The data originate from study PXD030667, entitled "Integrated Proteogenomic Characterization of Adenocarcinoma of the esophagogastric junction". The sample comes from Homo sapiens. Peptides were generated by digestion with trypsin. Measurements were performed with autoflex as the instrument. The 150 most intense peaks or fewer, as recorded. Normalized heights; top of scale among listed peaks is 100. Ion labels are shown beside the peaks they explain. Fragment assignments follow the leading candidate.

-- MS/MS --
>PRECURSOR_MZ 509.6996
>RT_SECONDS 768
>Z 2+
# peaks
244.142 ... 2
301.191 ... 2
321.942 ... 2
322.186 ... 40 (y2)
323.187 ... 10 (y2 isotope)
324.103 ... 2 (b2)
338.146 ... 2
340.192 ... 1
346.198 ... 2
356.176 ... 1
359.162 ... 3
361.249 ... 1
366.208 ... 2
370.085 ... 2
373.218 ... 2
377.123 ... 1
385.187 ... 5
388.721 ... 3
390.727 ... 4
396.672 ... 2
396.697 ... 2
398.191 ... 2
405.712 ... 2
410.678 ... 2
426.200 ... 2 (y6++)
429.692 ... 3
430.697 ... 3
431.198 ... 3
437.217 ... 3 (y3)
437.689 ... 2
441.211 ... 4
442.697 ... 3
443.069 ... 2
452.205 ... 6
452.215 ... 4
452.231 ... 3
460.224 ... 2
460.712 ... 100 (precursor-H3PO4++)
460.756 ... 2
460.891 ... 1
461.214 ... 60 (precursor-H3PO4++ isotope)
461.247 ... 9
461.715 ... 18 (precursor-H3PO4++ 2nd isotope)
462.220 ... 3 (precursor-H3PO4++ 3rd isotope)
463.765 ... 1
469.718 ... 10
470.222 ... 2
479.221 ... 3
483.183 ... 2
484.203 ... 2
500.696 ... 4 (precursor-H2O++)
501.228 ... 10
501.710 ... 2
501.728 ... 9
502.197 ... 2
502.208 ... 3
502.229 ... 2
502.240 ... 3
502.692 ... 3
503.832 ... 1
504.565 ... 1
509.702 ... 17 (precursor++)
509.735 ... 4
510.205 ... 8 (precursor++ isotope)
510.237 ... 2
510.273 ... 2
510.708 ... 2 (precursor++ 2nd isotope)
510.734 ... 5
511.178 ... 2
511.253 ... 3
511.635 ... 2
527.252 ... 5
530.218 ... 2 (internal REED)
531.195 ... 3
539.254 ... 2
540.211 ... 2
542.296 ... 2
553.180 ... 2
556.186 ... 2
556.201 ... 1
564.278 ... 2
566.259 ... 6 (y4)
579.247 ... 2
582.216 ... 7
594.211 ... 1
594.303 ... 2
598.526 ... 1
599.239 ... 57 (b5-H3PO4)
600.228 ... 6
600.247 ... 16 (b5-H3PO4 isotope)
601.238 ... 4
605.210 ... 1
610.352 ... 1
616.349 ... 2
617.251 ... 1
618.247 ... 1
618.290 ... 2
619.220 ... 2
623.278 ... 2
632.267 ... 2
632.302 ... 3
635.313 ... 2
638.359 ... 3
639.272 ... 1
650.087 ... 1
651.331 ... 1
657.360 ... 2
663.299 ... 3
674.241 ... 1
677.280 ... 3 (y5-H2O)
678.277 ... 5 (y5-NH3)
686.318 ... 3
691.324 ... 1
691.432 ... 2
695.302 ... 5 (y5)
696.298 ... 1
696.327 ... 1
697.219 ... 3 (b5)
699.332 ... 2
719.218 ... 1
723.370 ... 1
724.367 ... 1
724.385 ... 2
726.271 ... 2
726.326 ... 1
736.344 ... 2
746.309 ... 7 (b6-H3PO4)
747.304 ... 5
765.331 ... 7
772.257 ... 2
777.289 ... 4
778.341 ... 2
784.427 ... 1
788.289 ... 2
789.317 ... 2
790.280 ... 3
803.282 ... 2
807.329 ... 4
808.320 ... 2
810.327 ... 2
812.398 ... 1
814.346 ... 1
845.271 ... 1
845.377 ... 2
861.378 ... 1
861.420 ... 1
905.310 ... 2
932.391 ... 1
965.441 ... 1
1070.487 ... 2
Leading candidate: S[Phospho]REEDFR - 0.99
Modifications: phosphorylation on S1
Cleavages seen: 5 of 6
Organism: Homo sapiens
Observed mass: 1017.385 Da